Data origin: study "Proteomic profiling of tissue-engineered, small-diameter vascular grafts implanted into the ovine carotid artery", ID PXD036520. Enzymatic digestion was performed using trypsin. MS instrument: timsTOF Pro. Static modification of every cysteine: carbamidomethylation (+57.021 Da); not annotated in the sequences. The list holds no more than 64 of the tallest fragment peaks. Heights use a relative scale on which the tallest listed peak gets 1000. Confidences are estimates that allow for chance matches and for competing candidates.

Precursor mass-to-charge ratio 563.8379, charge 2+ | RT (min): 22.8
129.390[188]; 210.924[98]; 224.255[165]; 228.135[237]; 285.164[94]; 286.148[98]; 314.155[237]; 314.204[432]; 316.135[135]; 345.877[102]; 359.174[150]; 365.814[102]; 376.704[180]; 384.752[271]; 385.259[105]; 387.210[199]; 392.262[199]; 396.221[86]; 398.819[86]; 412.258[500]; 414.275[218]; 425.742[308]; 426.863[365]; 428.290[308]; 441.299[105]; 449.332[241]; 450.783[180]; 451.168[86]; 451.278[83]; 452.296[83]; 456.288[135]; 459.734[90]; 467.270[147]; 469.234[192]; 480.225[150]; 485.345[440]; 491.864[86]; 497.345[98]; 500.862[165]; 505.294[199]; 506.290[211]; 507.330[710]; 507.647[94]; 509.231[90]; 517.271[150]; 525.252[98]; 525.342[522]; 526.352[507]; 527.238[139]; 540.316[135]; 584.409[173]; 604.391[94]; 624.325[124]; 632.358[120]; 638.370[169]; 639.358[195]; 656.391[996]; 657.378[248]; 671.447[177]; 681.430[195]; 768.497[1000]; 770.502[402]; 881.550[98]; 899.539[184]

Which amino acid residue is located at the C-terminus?
Lysine [K].

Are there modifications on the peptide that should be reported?
No, none.

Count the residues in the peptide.
Residue count: 10.

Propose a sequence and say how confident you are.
{"VQMPSVKLPK": 0.98}

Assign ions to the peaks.
* 228.135 = b2
* 316.135 = MPS internal
* 359.174 = b3
* 376.704 = b7-H2O 2+
* 384.752 = y7 2+
* 412.258 = PSVK internal
* 428.290 = SVKL internal
* 485.345 = y4
* 505.294 = y9-H2O 2+
* 525.252 = b5-H2O
* 525.342 = PSVKL internal
* 584.409 = y5
* 624.325 = b6-H2O
* 671.447 = y6
* 768.497 = y7
* 899.539 = y8

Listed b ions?
b2 and b3.